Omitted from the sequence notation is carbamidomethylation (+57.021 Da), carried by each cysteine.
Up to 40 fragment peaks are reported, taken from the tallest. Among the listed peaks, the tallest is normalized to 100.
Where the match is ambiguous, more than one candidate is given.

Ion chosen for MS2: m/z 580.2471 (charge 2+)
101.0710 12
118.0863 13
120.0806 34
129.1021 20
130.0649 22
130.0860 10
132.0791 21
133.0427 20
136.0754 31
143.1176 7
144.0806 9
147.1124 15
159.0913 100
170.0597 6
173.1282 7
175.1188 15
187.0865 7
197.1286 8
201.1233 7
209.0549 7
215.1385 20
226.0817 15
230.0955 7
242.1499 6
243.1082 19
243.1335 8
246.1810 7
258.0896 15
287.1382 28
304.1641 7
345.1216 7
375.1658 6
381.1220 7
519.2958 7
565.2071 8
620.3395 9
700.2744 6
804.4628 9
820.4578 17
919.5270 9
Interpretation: SPCYGYQWV [favoured, 70%]; alternatively something else [outside chance, 30%]
Fragment annotation: 118.09: y1 +V; 304.16: y2 +W; 345.12: b3 +SPC; 565.21: b5 +YG; 381.12: internal CYG; 101.07: imm(Q); 133.04: imm(C(cam)); 136.08: imm(Y); 159.09: imm(W)

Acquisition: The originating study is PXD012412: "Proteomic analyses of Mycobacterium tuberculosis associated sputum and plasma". Species in the dataset: Mycobacterium tuberculosis and Homo sapiens. Sample conditions: extract: FASP tryptic digest. Proteolysis was carried out with trypsin. Spectra were acquired by HCD fragmentation; the instrument was Q Exactive.